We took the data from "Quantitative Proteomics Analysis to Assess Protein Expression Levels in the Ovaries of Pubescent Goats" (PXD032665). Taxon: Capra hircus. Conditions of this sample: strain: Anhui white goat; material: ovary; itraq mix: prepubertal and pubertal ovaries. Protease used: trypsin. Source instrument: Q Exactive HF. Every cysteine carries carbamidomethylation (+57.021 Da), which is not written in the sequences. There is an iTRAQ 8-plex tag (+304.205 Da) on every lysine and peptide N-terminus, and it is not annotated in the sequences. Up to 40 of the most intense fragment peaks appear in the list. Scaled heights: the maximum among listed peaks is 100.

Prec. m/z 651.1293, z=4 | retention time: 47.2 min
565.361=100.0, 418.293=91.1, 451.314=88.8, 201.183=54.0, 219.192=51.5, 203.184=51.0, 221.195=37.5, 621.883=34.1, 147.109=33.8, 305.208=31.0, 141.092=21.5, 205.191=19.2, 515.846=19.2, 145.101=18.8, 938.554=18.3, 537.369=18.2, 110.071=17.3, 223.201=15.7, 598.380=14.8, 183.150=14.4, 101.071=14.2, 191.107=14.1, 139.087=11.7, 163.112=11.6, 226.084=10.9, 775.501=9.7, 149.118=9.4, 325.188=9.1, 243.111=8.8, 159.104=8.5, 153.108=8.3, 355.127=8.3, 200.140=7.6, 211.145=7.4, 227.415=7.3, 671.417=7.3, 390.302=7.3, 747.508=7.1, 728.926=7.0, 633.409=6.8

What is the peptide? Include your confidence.
1. LFPLNQQDVPDKFK (confidence 99%)

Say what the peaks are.
- y1, 451.314
- y2, 598.380
- y3^2, 515.846
- y5^2, 621.883
- y6^2, 671.417
- y7^2, 728.926
- b1, 418.293
- b2, 565.361
- b4, 775.501
- a1, 390.302
- a2, 537.369
- Q immonium, 101.071
- tag ion, 305.208